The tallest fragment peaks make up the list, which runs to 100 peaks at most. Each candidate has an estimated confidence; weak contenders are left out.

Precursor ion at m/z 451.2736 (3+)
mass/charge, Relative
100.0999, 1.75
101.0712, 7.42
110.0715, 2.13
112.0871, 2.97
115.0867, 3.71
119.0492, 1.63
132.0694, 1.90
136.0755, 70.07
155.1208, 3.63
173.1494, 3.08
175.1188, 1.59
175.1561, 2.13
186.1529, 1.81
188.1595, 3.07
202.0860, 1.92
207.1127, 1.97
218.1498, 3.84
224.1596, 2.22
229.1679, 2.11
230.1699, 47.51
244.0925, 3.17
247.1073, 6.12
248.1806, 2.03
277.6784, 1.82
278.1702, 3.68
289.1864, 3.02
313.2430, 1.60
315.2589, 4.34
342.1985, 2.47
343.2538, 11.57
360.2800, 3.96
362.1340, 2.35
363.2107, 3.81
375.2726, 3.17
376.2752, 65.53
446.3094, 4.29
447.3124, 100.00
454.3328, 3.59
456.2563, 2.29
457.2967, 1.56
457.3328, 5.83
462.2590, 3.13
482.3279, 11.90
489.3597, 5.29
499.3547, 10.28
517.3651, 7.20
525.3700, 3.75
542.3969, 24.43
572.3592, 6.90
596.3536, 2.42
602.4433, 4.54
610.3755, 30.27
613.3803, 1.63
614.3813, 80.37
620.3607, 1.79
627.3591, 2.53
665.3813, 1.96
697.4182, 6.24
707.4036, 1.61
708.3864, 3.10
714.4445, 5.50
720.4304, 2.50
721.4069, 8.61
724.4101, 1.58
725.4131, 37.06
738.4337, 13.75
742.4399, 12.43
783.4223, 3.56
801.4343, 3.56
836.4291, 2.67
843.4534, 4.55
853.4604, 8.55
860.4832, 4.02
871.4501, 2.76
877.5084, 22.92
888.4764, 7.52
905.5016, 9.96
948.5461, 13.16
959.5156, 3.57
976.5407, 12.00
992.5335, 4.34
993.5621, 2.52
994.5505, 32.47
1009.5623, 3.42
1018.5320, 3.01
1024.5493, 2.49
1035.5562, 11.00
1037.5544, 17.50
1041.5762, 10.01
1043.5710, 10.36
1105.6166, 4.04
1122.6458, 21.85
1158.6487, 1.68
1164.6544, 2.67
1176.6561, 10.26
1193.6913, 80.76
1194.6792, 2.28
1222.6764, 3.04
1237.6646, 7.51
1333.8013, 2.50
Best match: (tmt)-LRDQYAK(tmt) - 99%
Formula: C55[13C]8H104N14[15N]2O16
Share of listed intensity explained: 60%
Bond coverage: 6 of 6
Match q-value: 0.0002
Annotated peaks: 101.0712 = imm. Q | 112.0871 = imm. R-NH3 | 136.0755 = imm. Y | 224.1596 = y2++ | 230.1699 = whole tag | 244.0925 = DQ internal | 315.2589 = a1 | 343.2538 = b1 | 363.2107 = b4-NH3++ | 376.2752 = y1 | 447.3124 = y2 | 482.3279 = b2-NH3 | 499.3547 = b2 | 610.3755 = y3 | 614.3813 = b3 | 714.4445 = a4 | 721.4069 = y4-NH3 | 725.4131 = b4-NH3 | 738.4337 = y4 | 742.4399 = b4 | 836.4291 = y5-NH3 | 853.4604 = y5 | 877.5084 = a5 | 888.4764 = b5-NH3 | 905.5016 = b5 | 948.5461 = a6 | 959.5156 = b6-NH3 | 976.5407 = b6 | 992.5335 = y6-NH3 | 1009.5623 = y6

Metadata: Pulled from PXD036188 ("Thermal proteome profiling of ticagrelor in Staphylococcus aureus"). The sample was prepared from Staphylococcus aureus. Recorded for this sample: tmt mix: ticagrelor doses and temperatures (2D thermal proteome profiling). The proteins underwent trypsin digestion. Mass spectrometer: Q Exactive.